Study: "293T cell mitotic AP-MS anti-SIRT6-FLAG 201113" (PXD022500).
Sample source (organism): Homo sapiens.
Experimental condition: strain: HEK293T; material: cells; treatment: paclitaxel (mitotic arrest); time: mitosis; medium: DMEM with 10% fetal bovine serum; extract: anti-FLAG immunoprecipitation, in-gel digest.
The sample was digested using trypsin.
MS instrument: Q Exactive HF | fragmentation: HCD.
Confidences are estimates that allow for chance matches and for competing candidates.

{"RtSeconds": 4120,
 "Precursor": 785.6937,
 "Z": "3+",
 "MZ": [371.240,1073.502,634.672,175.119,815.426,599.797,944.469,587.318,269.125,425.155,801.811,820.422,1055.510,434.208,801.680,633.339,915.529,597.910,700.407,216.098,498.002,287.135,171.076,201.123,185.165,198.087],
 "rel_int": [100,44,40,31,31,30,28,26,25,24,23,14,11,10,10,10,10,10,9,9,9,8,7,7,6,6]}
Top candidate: [+57.0215]-ASAFNSWFENAEEDLTDPVR (medium, 75%)
Neutral mass: 2354.059 Da
Marked peaks: 175.119 y1 | 371.240 y3 | 587.318 y5 | 815.426 y7 | 944.469 y8 | 1073.502 y9 | 216.098 b2 | 287.135 b3 | 434.208 b4 | 1055.510 y9-H2O | 198.087 b2-H2O | 269.125 b3-H2O